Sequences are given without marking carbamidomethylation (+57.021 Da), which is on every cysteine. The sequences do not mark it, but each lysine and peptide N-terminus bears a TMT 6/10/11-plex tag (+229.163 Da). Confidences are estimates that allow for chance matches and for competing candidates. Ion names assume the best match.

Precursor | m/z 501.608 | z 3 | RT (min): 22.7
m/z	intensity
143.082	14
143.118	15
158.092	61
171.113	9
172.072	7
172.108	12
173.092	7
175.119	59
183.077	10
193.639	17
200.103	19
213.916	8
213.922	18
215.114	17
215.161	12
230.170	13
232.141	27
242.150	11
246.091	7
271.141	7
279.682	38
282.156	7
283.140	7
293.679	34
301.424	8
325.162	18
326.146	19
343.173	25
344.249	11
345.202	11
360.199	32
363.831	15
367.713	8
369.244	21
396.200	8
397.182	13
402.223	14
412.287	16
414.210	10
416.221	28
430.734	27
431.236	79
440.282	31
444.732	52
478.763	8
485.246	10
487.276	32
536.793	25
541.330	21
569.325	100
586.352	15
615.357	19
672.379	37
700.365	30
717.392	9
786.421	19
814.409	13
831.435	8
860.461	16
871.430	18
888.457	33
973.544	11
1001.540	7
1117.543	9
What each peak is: y1 at 175.119 | y2 at 232.141 | y3 at 360.199 | y4 at 431.236 | y6 at 615.357 | y7 at 672.379 | y8 at 786.421 | y11 at 1117.543 | b1++ at 193.639 | b3 at 586.352 | b3++ at 293.679 | b4 at 717.392 | b5 at 831.435 | b5++ at 416.221 | b6 at 888.457 | b6++ at 444.732 | b7 at 1001.540 | b8++ at 536.793 | y1-NH3 at 158.092 | y2-NH3 at 215.114 | y3-NH3 at 343.173 | y4-NH3 at 414.210 | y5-NH3 at 485.246 | b2-NH3 at 440.282 | b3-NH3 at 569.325 | b4-NH3 at 700.365 | b5-NH3 at 814.409 | b6-NH3 at 871.430 | a6 at 860.461 | a7 at 973.544 | internal AA at 143.082 | internal GL-CO at 143.118 | internal GL at 171.113 | internal NG at 172.072 | internal AQ-CO at 172.108 | internal AQ at 200.103 | internal GLA at 242.150 | internal MN at 246.091 | internal AAQ at 271.141 | intact tag at 230.170
Proposed peptides:
1. RAEMNGLAAQGR	near certain, 99%
Calculated monoisotopic mass: 1501.7986 Da
Matched intensity: 73%
Cleavages seen: 10 of 11
Neutral mass: 1501.802 Da
Residues the ladder does not order: A2-E3

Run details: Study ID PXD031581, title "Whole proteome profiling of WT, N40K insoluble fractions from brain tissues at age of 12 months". Sample species: Mus musculus. Sample details: run type: fraction series; material: hippocampus; time: 12 months of age; extract: RIPA-insoluble fraction (8 M urea, 2% SDS); tmt mix: wild type and N40K transgenic; fraction: 35. Digestion was done with trypsin. Precursors were fragmented using HCD; instrument: Q Exactive HF.